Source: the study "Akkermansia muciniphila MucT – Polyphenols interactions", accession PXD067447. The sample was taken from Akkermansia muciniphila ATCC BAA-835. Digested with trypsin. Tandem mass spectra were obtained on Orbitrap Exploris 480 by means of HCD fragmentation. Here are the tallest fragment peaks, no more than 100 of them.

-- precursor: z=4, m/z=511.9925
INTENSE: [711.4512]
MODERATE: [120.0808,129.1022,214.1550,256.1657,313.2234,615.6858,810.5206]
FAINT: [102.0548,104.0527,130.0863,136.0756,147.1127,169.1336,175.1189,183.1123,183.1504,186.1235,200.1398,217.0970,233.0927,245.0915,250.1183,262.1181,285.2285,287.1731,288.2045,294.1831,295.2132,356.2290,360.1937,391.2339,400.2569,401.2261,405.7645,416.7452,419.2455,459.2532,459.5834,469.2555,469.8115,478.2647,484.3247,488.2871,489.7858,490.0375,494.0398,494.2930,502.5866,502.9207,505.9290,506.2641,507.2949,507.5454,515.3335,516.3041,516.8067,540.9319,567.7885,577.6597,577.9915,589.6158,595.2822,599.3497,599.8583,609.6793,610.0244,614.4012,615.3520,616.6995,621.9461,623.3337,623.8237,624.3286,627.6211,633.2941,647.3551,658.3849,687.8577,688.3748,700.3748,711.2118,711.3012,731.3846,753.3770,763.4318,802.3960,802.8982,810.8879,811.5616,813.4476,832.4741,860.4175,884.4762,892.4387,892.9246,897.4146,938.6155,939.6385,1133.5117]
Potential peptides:
* FNYDMERTKENEPPFK | confident
Protein: beta-N-acetylhexosaminidase (Amuc_2019, B2UP58)
Location: 489-504
Peak assignments: [(102.0548, "immonium E"), (104.0527, "immonium M"), (120.0808, "immonium F"), (129.1022, "y1-H2O+"), (130.0863, "y1-NH3+"), (136.0756, "immonium Y"), (147.1127, "y1+"), (245.0915, "b2-NH3+"), (262.1181, "b2+"), (294.1831, "y2+"), (391.2339, "y3+"), (488.2871, "y4+"), (502.5866, "y12+++"), (502.9207, "y12+++ isotope"), (540.9319, "y13+++"), (595.2822, "y14+++"), (623.3337, "y10++"), (633.2941, "y15+++"), (687.8577, "y11++"), (753.3770, "y12++"), (810.8879, "y13++"), (860.4175, "y7+")]